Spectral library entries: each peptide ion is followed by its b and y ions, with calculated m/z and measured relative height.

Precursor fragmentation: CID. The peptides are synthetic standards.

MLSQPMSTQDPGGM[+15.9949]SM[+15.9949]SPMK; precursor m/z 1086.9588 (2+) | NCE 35
<peaks>
| 375.206 | 3 | <y3>
| 460.222 | 5 | <b4>
| 462.238 | 4 | <y4>
| 557.275 | 1 | <b5>
| 688.316 | 4 | <b6>
| 696.305 | 4 | <y6>
| 743.305 | 2 | <y14²⁺>
| 775.348 | 4 | <b7>
| 843.341 | 2 | <y7>
| 857.351 | 93 | <y16²⁺>
| 876.395 | 4 | <b8>
| 900.362 | 4 | <y8>
| 921.380 | 9 | <y17²⁺>
| 957.384 | 2 | <y9>
| 964.896 | 19 | <y18²⁺>
| 1004.454 | 8 | <b9>
| 1021.439 | 5 | <y19²⁺>
| 1054.437 | 100 | <y10>
| 1119.481 | 35 | <b10>
| 1169.464 | 19 | <y11>
| 1273.555 | 1 | <b12>
| 1297.522 | 6 | <y12>
| 1398.570 | 6 | <y13>
| 1477.612 | 2 | <b14>
| 1485.602 | 14 | <y14>
| 1616.642 | 2 | <y15>
| 1711.679 | 2 | <b16>
| 1713.695 | 27 | <y16>
| 1798.711 | 3 | <b17>
</peaks>

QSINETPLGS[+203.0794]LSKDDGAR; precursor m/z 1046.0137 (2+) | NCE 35
<peaks>
| 303.178 | 26 | <y3>
| 329.182 | 1 | <b3>
| 418.204 | 28 | <y4>
| 443.225 | 11 | <b4>
| 533.231 | 11 | <y5>
| 572.267 | 8 | <b5>
| 661.326 | 7 | <y6>
| 673.315 | 10 | <b6>
| 709.860 | 8 | <y12²⁺>
| 748.358 | 12 | <y7>
| 760.384 | 20 | <y13²⁺>
| 770.368 | 8 | <b7>
| 824.905 | 7 | <y14²⁺>
| 837.415 | 19 | <b14²⁺>
| 861.442 | 5 | <y8>
| 881.926 | 6 | <y15²⁺>
| 883.452 | 15 | <b8>
| 923.439 | 13 | <b16²⁺>
| 938.468 | 21 | <y16²⁺>
| 940.473 | 5 | <b9>
| 958.958 | 5 | <b17²⁺>
| 981.984 | 2 | <y17²⁺>
| 1151.554 | 5 | <y9>
| 1208.575 | 27 | <y10>
| 1230.585 | 2 | <b10>
| 1321.659 | 10 | <y11>
| 1343.669 | 6 | <b11>
| 1418.712 | 100 | <y12>
| 1430.701 | 1 | <b12>
| 1519.760 | 43 | <y13>
| 1673.823 | 7 | <b14>
| 1762.845 | 7 | <y15>
| 1788.850 | 26 | <b15>
</peaks>

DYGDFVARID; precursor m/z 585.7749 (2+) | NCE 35
<peaks>
| 247.129 | 15 | <y2>
| 279.098 | 10 | <b2>
| 287.171 | 1 | <y5²⁺>
| 336.119 | 4 | <b3>
| 360.706 | 4 | <y6²⁺>
| 403.230 | 19 | <y3>
| 418.219 | 3 | <y7²⁺>
| 446.730 | 7 | <y8²⁺>
| 451.146 | 15 | <b4>
| 462.714 | 41 | <b8²⁺>
| 474.267 | 57 | <y4>
| 519.256 | 100 | <b9²⁺>
| 528.261 | 21 | <y9²⁺>
| 573.336 | 33 | <y5>
| 598.214 | 15 | <b5>
| 697.283 | 39 | <b6>
| 720.404 | 19 | <y6>
| 768.320 | 19 | <b7>
| 835.431 | 7 | <y7>
| 892.452 | 29 | <y8>
| 924.421 | 46 | <b8>
| 1037.505 | 9 | <b9>
</peaks>

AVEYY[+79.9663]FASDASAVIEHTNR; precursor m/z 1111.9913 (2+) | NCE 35
<peaks>
| 390.210 | 10 | <y3>
| 463.219 | 4 | <b4>
| 527.268 | 47 | <y4>
| 606.802 | 4 | <y11²⁺>
| 650.318 | 2 | <y12²⁺>
| 656.311 | 66 | <y5>
| 685.837 | 3 | <y13²⁺>
| 706.248 | 15 | <b5>
| 759.371 | 3 | <y14²⁺>
| 769.395 | 74 | <y6>
| 853.317 | 14 | <b6>
| 868.464 | 52 | <y7>
| 880.886 | 11 | <y15²⁺>
| 917.390 | 3 | <b16²⁺>
| 924.354 | 26 | <b7>
| 939.501 | 42 | <y8>
| 962.417 | 44 | <y16²⁺>
| 967.914 | 8 | <b17²⁺>
| 1011.386 | 10 | <b8>
| 1024.936 | 6 | <b18²⁺>
| 1026.533 | 47 | <y9>
| 1026.939 | 40 | <y17²⁺>
| 1076.473 | 18 | <y18²⁺>
| 1097.570 | 100 | <y10>
| 1126.413 | 19 | <b9>
| 1197.450 | 18 | <b10>
| 1212.597 | 33 | <y11>
| 1284.482 | 6 | <b11>
| 1299.629 | 51 | <y12>
| 1355.519 | 9 | <b12>
| 1370.666 | 26 | <y13>
| 1454.588 | 22 | <b13>
| 1517.734 | 20 | <y14>
| 1567.672 | 13 | <b14>
| 1696.714 | 5 | <b15>
| 1760.764 | 5 | <y15>
| 1833.773 | 8 | <b16>
| 1934.821 | 3 | <b17>
</peaks>

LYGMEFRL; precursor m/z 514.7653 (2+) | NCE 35
<peaks>
| 277.155 | 23 | <b2>
| 288.203 | 3 | <y2>
| 334.176 | 7 | <b3>
| 435.271 | 17 | <y3>
| 449.218 | 14 | <b7²⁺>
| 458.223 | 9 | <y7²⁺>
| 465.217 | 4 | <b4>
| 564.314 | 17 | <y4>
| 594.259 | 3 | <b5>
| 695.354 | 6 | <y5>
| 752.376 | 100 | <y6>
| 897.429 | 3 | <b7>
| 915.439 | 6 | <y7>
</peaks>

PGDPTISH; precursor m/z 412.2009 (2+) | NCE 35
<peaks>
| 155.081 | 12 | <b2>
| 156.077 | 38 | <y1>
| 243.109 | 26 | <y2>
| 270.108 | 78 | <b3>
| 335.164 | 4 | <y6²⁺>
| 356.193 | 8 | <y3>
| 363.674 | 3 | <y7²⁺>
| 367.161 | 9 | <b4>
| 457.241 | 7 | <y4>
| 468.209 | 7 | <b5>
| 554.293 | 100 | <y5>
| 581.293 | 12 | <b6>
| 668.325 | 17 | <b7>
| 669.320 | 24 | <y6>
| 726.342 | 25 | <y7>
</peaks>

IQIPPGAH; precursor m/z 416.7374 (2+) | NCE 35
<peaks>
| 156.077 | 5 | <y1>
| 227.114 | 2 | <y2>
| 239.624 | 1 | <y5²⁺>
| 242.150 | 77 | <b2>
| 284.135 | 1 | <y3>
| 296.166 | 3 | <y6²⁺>
| 355.234 | 57 | <b3>
| 360.195 | 17 | <y7²⁺>
| 381.188 | 11 | <y4>
| 452.287 | 5 | <b4>
| 478.241 | 100 | <y5>
| 591.325 | 82 | <y6>
| 677.398 | 1 | <b7>
| 719.383 | 2 | <y7>
</peaks>

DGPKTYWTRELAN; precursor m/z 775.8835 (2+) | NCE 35
<peaks>
| 398.203 | 2 | <b4>
| 499.251 | 4 | <b5>
| 553.275 | 2 | <b9²⁺>
| 602.326 | 7 | <y5>
| 617.796 | 7 | <b10²⁺>
| 641.333 | 4 | <y10²⁺>
| 662.314 | 7 | <b6>
| 674.338 | 10 | <b11²⁺>
| 689.859 | 9 | <y11²⁺>
| 703.373 | 7 | <y6>
| 709.857 | 67 | <b12²⁺>
| 718.370 | 100 | <y12²⁺>
| 848.394 | 3 | <b7>
| 889.453 | 15 | <y7>
| 949.441 | 3 | <b8>
| 1052.516 | 21 | <y8>
| 1105.542 | 2 | <b9>
| 1153.564 | 21 | <y9>
| 1281.659 | 2 | <y10>
</peaks>